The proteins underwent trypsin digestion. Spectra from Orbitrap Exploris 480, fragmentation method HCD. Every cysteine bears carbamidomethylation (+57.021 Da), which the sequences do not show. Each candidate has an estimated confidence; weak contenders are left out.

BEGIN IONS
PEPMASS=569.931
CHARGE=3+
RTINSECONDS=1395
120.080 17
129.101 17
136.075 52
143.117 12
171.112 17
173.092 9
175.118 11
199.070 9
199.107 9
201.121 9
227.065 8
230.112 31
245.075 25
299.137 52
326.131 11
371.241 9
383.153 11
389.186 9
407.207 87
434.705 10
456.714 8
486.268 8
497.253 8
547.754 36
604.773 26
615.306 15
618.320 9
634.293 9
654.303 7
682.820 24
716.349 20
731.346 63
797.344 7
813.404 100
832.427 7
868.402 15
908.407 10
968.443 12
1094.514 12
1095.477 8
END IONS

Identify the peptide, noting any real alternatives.
1. EDVGVNPEHPEICGR | confident

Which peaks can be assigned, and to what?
{"175.118": "y1", "227.065": "b2-H2O", "245.075": "b2", "326.131": "b3-H2O", "383.153": "b4-H2O", "434.705": "y7(2+)", "547.754": "y9(2+)", "604.773": "y10(2+)", "634.293": "y5", "654.303": "y11(2+)", "682.820": "y12(2+)", "731.346": "y6", "868.402": "y7"}

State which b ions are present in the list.
b2.